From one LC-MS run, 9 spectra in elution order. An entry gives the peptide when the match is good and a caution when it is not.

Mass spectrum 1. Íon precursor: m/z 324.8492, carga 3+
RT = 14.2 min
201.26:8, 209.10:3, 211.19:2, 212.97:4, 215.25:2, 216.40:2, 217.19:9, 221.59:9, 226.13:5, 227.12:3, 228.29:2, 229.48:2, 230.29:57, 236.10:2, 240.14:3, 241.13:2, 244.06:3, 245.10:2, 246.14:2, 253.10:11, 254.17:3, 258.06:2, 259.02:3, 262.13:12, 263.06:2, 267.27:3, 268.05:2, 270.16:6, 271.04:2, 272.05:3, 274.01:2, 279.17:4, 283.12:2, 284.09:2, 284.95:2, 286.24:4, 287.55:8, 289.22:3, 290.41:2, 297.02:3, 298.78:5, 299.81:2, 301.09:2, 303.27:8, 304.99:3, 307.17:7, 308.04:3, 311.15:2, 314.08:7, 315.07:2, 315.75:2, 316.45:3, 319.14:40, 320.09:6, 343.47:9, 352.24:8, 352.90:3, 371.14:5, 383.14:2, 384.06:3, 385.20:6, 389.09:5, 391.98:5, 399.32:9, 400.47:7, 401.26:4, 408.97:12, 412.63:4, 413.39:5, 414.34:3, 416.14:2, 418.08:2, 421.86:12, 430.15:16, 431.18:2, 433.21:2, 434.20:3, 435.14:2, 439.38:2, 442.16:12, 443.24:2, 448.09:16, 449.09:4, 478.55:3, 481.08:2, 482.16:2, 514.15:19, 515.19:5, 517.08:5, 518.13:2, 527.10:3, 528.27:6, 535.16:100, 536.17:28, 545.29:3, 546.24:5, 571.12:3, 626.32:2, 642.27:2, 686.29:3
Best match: LREDGARR
Reliability: 0.75
Competing matches: anything else [0.25]
Neutral mass: 971.526 Da
Fragment ions: 230.29 (y4 2+) | 430.15 (y7 2+) | 270.16 (b2) | 399.32 (b3) | 514.15 (b4) | 253.10 (b2-NH3) | 287.55 (y5 2+ or y7 3+) | 319.14 (parent-H2O 3+) | 515.19 (b4 13C)

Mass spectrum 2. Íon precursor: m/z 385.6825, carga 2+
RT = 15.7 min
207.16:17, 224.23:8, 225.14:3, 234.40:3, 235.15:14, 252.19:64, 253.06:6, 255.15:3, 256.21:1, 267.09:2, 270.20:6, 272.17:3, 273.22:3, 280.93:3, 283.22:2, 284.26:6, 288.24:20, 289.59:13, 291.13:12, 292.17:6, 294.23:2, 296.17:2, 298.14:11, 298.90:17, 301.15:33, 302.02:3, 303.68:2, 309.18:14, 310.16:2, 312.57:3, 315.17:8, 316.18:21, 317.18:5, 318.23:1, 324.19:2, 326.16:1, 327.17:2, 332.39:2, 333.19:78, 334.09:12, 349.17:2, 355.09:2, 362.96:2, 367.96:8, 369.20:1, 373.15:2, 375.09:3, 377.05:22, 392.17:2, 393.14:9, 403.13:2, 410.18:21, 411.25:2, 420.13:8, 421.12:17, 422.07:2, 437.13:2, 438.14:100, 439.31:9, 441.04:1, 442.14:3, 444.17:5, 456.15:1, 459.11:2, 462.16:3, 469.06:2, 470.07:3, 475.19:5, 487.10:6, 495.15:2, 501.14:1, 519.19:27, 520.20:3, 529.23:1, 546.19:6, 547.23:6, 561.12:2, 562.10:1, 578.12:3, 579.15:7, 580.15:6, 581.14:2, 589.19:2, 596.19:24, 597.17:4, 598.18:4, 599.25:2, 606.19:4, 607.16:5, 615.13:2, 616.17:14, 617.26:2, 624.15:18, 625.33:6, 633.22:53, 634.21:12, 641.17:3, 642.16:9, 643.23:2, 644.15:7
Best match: unidentified
Neutral mass: 769.350 Da

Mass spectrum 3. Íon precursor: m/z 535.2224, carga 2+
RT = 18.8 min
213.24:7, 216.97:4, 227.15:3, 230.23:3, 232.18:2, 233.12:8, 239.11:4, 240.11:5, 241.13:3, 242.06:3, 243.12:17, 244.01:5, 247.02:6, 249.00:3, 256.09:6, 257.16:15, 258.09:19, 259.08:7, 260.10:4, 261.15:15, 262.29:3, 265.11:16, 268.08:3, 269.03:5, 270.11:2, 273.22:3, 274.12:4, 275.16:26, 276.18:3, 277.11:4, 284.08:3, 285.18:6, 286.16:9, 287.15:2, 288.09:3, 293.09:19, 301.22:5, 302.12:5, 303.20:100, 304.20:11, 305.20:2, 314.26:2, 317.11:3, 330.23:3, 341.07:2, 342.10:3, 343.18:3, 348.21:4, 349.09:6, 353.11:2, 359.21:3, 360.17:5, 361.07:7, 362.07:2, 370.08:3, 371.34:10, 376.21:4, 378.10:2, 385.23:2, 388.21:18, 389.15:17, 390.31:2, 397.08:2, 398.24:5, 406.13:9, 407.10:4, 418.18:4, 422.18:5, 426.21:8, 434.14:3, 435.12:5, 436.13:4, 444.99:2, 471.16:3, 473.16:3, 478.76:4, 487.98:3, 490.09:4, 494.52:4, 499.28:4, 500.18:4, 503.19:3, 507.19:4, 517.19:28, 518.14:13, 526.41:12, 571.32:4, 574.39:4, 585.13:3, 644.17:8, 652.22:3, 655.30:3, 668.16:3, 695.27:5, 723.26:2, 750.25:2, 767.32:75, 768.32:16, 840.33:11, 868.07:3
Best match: not identified
Neutral mass: 1068.430 Da

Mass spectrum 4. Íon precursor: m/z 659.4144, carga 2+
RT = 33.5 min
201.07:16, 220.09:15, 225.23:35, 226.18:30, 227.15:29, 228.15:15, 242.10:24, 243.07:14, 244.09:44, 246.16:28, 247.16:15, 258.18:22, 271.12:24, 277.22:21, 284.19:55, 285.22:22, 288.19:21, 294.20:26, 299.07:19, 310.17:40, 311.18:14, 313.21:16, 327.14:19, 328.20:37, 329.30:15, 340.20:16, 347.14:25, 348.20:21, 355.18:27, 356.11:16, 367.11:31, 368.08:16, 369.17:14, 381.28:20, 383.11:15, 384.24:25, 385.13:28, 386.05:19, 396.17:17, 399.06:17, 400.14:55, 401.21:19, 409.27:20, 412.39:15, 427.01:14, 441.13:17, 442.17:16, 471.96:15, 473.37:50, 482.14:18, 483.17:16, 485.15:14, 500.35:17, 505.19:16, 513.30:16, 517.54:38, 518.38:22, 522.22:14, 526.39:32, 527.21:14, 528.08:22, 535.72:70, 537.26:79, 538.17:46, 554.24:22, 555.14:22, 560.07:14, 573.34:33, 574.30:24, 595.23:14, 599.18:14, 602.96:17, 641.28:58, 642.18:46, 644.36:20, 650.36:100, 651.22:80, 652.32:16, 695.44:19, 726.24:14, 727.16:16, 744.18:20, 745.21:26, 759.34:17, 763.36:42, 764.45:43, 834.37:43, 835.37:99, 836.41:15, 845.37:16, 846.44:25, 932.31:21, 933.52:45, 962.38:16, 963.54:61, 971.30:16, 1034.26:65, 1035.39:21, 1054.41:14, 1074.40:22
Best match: LGIAQAILHRPK as its M+1 isotope
Reliability: 0.90
Modifications: none | Cleavages seen: 7 of 11 | Neutral mass: 1316.814 Da (M+1 peak)
Fragment ions: 244.09 (y2) | 400.14 (y3) | 537.26 (y4) | 763.36 (y6) | 834.37 (y7) | 962.38 (y8) | 517.54 (y9 2+) | 284.19 (b3) | 355.18 (b4) | 554.24 (b6) | 327.14 (a4) | 401.21 (y3 13C)

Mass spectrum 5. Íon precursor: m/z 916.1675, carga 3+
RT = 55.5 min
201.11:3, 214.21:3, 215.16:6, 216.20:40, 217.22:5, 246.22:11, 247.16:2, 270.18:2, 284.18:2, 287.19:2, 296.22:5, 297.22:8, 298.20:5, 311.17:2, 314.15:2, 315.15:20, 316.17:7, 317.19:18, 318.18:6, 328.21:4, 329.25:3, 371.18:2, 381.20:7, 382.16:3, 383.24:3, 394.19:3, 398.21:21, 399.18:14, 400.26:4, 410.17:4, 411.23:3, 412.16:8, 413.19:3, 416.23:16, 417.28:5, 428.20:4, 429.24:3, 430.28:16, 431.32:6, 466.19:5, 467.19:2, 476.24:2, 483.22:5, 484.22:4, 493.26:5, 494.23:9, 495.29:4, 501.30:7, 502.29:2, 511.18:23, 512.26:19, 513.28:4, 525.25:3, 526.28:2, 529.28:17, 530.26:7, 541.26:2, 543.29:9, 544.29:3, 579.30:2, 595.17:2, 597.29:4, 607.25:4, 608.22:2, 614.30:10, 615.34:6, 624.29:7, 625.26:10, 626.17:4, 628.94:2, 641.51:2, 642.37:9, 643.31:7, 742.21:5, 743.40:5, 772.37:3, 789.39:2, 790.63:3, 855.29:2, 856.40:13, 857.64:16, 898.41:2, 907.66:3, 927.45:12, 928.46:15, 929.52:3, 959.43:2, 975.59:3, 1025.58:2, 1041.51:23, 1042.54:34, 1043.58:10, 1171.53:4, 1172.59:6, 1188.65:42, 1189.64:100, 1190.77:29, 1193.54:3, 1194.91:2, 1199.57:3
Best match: unidentified
Neutral mass: 2745.481 Da

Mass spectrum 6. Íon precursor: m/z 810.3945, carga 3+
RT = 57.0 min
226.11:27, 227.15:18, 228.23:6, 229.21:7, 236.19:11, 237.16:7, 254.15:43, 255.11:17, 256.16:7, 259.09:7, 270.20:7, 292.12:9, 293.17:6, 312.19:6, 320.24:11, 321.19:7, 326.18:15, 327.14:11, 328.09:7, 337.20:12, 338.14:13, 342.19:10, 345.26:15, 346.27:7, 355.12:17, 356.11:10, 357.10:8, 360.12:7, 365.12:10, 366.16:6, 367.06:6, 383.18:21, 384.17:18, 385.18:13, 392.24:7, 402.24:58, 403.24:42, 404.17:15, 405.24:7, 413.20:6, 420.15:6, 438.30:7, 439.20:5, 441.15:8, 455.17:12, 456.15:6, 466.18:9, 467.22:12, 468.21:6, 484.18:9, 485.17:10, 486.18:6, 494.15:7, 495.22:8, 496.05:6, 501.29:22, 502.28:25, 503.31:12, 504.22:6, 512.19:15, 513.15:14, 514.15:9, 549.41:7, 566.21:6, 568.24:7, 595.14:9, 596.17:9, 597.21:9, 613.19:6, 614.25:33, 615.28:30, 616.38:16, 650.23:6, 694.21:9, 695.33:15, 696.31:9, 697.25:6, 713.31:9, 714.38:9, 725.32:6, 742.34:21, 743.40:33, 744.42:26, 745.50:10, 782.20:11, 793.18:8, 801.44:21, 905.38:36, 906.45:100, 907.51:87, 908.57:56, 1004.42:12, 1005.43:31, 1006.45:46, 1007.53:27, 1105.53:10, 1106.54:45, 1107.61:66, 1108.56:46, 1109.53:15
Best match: none found
Neutral mass: 2428.162 Da

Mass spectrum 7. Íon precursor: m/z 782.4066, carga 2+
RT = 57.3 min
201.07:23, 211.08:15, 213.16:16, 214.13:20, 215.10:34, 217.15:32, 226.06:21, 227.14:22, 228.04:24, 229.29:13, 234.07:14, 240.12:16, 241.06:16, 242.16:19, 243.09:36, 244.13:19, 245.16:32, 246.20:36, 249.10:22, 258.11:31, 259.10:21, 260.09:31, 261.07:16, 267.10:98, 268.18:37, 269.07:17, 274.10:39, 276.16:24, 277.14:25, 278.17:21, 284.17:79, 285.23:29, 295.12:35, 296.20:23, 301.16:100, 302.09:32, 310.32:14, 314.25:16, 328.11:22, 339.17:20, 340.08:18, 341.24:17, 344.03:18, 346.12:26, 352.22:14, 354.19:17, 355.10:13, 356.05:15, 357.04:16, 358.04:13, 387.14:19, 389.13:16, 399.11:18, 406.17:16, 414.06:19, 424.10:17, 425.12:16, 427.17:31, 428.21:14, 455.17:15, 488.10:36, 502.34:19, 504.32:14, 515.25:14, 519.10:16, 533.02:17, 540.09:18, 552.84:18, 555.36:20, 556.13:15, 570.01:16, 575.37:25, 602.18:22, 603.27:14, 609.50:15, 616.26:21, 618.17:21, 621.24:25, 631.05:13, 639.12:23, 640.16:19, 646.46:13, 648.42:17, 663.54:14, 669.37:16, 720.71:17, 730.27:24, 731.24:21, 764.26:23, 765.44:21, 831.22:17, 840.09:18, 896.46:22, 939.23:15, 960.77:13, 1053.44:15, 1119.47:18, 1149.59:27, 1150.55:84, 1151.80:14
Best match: no confident match
Neutral mass: 1562.799 Da

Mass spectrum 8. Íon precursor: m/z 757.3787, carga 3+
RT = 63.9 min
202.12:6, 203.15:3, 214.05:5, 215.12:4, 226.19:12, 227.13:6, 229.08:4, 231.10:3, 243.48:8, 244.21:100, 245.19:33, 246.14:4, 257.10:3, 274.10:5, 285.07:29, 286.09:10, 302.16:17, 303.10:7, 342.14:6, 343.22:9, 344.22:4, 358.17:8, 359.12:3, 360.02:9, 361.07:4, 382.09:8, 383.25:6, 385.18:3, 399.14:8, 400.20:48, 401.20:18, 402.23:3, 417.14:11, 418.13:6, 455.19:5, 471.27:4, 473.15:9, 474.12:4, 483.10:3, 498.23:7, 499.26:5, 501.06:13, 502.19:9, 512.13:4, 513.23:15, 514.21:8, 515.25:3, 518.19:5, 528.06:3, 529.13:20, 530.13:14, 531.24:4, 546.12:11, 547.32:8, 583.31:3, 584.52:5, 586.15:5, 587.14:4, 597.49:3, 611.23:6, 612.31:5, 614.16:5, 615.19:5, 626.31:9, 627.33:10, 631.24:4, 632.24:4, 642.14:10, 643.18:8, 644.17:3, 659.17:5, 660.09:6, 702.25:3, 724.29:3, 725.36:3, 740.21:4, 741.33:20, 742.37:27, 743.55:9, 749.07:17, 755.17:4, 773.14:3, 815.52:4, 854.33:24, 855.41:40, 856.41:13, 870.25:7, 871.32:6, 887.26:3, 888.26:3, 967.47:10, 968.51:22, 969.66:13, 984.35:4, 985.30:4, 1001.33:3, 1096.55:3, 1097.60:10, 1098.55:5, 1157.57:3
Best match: no confident match
Neutral mass: 2269.114 Da

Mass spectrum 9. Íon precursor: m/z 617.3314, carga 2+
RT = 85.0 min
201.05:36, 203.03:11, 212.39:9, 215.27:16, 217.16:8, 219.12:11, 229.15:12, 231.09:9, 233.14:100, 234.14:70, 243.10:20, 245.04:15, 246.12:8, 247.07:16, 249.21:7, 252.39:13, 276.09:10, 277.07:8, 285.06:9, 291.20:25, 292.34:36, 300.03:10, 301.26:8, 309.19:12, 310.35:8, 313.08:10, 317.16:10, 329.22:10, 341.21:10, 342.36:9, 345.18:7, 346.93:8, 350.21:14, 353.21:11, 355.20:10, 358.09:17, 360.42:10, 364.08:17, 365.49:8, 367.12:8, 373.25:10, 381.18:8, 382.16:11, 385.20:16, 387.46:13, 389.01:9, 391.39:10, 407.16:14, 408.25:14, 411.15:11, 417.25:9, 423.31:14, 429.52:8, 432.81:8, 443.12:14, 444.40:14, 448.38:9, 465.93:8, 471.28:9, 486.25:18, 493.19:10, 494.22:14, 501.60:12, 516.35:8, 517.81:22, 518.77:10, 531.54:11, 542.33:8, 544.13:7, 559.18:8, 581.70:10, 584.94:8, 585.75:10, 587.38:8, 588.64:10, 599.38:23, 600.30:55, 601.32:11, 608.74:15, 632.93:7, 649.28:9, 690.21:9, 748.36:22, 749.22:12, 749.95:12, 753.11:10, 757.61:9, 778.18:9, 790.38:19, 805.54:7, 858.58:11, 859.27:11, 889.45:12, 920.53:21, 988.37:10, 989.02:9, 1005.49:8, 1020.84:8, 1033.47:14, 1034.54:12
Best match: unidentified
Neutral mass: 1232.648 Da

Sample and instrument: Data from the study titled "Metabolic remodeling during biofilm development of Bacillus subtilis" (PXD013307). Sample organism: Bacillus subtilis subsp. subtilis NCIB 3610 = ATCC 6051 = DSM 10. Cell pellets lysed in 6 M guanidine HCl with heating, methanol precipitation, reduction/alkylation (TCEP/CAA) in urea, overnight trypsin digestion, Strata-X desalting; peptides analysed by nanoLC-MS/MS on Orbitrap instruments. Conditions of this sample: strain: NCIB 3610; material: pellicle biofilm cells; time: 28 h. Digested with trypsin. The spectra were recorded with HCD fragmentation. MS2 resolution: low (0.5 m/z tolerance).